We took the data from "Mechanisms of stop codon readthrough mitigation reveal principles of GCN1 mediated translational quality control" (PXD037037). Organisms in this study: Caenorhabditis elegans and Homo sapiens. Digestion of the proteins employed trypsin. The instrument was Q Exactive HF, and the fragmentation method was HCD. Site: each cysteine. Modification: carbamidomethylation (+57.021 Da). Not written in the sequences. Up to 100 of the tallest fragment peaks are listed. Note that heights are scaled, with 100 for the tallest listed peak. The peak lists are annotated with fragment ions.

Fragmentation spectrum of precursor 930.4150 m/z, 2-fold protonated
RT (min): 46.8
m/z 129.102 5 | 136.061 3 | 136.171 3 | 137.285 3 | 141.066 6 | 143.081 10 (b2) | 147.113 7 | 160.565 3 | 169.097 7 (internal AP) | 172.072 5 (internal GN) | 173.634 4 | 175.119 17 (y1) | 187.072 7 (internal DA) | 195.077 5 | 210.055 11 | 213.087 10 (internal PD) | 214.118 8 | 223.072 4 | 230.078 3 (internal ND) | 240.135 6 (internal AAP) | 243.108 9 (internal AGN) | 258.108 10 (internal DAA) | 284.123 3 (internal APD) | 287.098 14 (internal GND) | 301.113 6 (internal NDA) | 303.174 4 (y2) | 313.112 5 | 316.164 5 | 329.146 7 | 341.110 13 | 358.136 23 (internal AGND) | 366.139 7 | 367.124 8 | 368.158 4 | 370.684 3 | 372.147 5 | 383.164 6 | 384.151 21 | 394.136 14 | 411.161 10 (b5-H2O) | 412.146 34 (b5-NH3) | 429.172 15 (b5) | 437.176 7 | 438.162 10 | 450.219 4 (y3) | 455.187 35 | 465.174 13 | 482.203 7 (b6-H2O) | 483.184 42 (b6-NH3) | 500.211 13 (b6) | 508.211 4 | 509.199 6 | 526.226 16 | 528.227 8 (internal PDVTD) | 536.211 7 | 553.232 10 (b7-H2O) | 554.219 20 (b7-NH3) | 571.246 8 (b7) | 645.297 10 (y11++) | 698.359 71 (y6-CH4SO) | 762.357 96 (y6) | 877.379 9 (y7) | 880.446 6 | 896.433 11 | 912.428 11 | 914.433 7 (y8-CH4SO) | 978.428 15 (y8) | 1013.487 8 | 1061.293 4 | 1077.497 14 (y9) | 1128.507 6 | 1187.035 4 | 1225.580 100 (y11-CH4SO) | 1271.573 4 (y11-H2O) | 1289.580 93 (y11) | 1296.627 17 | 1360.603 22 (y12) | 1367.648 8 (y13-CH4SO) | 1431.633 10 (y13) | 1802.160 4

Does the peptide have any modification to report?
The answer is yes: oxidation on M16.

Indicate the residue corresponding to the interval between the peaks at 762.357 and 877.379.
The spacing of 115.022 matches aspartate (D), whose residue mass is 115.027.

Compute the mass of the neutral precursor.
1858.815 Da, i.e. (m/z − 1.00728) × 2.

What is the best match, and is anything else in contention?
AAGNDAAPDVTDPSQM[+15.9949]QR
Match confidence: 98%

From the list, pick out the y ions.
y1, y2, y3, y6, y7, y8, y9, y11, y12 and y13.

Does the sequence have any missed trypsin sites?
No missed sites.

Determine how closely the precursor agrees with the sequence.
Since the calculated m/z is 930.4131, the error works out to +2.1 ppm.